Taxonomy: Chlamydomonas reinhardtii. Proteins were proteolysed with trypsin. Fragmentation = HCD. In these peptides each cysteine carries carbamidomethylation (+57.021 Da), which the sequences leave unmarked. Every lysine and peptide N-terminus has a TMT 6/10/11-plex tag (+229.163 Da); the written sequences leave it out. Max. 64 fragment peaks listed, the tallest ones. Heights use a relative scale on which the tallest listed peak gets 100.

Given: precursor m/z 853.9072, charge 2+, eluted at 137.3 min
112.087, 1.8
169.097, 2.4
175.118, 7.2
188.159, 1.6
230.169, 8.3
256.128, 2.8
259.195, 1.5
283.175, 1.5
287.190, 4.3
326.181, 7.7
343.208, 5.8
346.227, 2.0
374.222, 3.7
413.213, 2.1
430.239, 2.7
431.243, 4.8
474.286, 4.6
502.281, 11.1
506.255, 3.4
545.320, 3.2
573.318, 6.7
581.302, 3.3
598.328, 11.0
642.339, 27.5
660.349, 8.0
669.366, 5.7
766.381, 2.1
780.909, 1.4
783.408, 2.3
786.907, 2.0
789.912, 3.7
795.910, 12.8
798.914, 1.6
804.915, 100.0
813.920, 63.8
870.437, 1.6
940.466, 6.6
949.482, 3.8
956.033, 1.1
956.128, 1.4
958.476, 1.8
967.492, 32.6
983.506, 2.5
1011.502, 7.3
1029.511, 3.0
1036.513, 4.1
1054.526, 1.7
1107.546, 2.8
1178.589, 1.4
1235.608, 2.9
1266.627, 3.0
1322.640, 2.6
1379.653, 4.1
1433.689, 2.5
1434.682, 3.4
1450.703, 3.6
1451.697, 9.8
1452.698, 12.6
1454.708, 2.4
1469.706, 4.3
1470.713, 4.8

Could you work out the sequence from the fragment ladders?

Neutral precursor mass: 1705.800 Da, from m/z 853.9072 at charge 2+.

y series, read from the C-terminus, beginning at water plus a proton (19.018):
y1 175.118: +156.100 = R
y3 343.208: +168.090 = perhaps A + P (order unknown)
y4 430.239: +87.031 = S
y6 598.328: +168.089 = perhaps A + P (order unknown)
y7 669.366: +71.038 = A
y8 783.408: +114.042 = N
y9 870.437: +87.029 = S
y10 967.492: +97.055 = P
Gap from the last y ion to MH+: 739.32 = a gap of unknown composition

The b ions, taken from the N-terminus, build up from a proton (1.007):
b1 287.190: +286.183 = G with the terminal +229.16
b2 374.222: +87.032 = S
b3 431.243: +57.021 = G
b4 502.281: +71.038 = A
b5 573.318: +71.037 = A

Given the precursor mass, the b ion at 573.318 and the y ion at 967.492 break bonds that are 167.00 apart: S(+79.97)

From these steps alone: GSGAAS(ph)PSNA(168.089 Da)S(168.090 Da)R.

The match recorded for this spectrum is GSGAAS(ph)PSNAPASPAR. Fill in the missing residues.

- PA: calculated 168.090, observed 168.089
- PA: calculated 168.090, observed 168.090
The peptide's calculated mass is 1705.799 Da.

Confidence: near certain
Labelled peaks: 112.09 [immonium R-NH3] | 169.10 [int. AP] | 175.12 [y1] | 230.17 [intact tag] | 256.13 [int. PAS] | 259.20 [a1] | 287.19 [b1] | 326.18 [y3-NH3] | 343.21 [y3] | 346.23 [a2] | 374.22 [b2] | 413.21 [y4-NH3] | 430.24 [y4] | 431.24 [b3] | 474.29 [a4] | 502.28 [b4] | 545.32 [a5] | 573.32 [b5] | 581.30 [y6-NH3] | 598.33 [y6] | 642.34 [b6-H3PO4] | 669.37 [y7] | 766.38 [y8-NH3] | 783.41 [y8] | 804.92 [parent-H3PO4++] | 870.44 [y9] | 940.47 [b9-H3PO4] | 949.48 [y10-H2O] | 967.49 [y10] | 1011.50 [b10-H3PO4] | 1036.51 [y11-H3PO4] | 1107.55 [y12-H3PO4] | 1178.59 [y13-H3PO4] | 1235.61 [y14-H3PO4] | 1266.63 [b13-H3PO4] | 1322.64 [y15-H3PO4]